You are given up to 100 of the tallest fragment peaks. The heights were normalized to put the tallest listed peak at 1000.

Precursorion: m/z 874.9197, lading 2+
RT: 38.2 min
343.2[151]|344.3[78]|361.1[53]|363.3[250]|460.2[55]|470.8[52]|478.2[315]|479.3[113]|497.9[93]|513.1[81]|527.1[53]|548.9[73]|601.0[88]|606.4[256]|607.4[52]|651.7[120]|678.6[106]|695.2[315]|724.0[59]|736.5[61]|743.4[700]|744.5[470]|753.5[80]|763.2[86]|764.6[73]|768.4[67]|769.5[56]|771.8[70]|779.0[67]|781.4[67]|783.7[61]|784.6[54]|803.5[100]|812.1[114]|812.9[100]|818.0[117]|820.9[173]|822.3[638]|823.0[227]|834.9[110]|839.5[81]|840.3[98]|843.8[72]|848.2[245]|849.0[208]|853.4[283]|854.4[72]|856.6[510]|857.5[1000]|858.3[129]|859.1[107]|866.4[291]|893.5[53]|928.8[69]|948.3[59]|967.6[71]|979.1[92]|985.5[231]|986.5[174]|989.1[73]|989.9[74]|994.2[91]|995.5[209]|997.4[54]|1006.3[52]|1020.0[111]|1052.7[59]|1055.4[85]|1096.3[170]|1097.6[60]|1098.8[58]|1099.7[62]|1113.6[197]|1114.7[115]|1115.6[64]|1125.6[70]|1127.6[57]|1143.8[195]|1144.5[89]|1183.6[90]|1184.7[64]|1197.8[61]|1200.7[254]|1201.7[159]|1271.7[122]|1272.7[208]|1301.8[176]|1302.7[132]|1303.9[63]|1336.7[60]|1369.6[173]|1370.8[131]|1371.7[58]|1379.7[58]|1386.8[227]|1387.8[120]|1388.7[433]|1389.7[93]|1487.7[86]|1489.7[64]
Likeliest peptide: C(+57.02)TVSTSQELHKDTSR, secure, 99%
Mods: carbamidomethylation on C1 | Bond coverage: 10 of 14 | Peptide ends: one end was not made by the enzyme
Peak annotations:
| m/z | ion |
|---|---|
| 343.2 | b3-H2O |
| 361.1 | b3 |
| 363.3 | y3 |
| 460.2 | y4-H2O |
| 478.2 | y4 |
| 479.3 | y4 M+1 |
| 601.0 | y10²⁺ |
| 606.4 | y5 |
| 607.4 | y5 M+1 |
| 651.7 | y11²⁺ |
| 695.2 | y12²⁺ |
| 743.4 | y6 |
| 764.6 | b7 |
| 839.5 | y7-NH3 |
| 856.6 | y7 |
| 893.5 | b8 |
| 967.6 | y8-H2O |
| 985.5 | y8 |
| 986.5 | y8 M+1 |
| 1006.3 | b9 |
| 1113.6 | y9 |
| 1114.7 | y9 M+1 |
| 1125.6 | b10-H2O |
| 1183.6 | y10-NH3 |
| 1184.7 | y10-NH3 M+1 |
| 1200.7 | y10 |
| 1201.7 | y10 M+1 |
| 1271.7 | b11 |
| 1301.8 | y11 |
| 1302.7 | y11 M+1 |
| 1369.6 | b12-NH3 |
| 1370.8 | b12-NH3 M+1 |
| 1386.8 | b12 |
| 1387.8 | b12 M+1 |
| 1388.7 | y12 |
| 1389.7 | y12 M+1 |
| 1487.7 | b13 or y13 |

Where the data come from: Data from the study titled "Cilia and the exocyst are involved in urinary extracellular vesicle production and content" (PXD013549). The specimen is from Canis lupus familiaris. EVs from conditioned medium isolated by differential ultracentrifugation (143,000 x g); reduced, alkylated, trypsin-digested with deoxycholate, Strata-X cleanup; nano-LC C18 5–50% acetonitrile gradient on Orbitrap Elite. Conditions of this sample: strain: MDCK; material: extracellular vesicles from conditioned medium; medium: MEM with 5% exosome-depleted FBS; extract: ultracentrifugation pellet, tryptic digest. Protein digestion was performed with trypsin. MS/MS acquired on LTQ Orbitrap Elite. Expect fragment mass errors of up to 0.5 m/z.